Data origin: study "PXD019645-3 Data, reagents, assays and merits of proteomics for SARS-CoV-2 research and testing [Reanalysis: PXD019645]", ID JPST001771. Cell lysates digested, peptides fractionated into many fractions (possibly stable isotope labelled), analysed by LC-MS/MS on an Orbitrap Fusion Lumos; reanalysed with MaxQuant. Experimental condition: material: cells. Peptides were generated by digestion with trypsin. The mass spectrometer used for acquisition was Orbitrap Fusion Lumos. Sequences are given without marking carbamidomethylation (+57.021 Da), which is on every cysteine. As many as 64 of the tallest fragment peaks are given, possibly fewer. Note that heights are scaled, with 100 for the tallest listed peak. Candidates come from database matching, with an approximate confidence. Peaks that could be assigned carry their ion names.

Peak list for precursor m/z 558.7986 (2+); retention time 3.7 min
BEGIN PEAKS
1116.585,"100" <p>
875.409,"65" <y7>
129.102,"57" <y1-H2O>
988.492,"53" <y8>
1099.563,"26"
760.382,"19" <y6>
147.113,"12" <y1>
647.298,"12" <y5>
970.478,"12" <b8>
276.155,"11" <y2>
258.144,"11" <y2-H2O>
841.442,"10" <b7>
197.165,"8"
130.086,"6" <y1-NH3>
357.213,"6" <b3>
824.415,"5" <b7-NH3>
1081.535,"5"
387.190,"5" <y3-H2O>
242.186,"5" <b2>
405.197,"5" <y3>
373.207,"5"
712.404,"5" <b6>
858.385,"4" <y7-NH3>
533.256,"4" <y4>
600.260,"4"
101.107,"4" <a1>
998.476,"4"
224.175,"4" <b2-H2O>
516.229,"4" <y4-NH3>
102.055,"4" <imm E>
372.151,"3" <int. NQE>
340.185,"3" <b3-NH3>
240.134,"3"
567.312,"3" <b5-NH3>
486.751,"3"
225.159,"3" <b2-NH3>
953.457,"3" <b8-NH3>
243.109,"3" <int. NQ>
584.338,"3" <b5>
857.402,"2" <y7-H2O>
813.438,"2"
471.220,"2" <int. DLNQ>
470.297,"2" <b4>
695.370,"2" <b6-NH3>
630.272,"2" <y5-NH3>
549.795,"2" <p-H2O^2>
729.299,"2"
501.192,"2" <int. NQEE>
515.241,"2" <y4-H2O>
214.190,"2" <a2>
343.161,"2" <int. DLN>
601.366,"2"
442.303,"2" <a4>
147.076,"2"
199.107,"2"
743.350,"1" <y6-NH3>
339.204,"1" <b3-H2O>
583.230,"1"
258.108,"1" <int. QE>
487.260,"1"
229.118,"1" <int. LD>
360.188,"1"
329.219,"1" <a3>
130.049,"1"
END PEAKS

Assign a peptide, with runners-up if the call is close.
KLDLNQEEK (almost certain)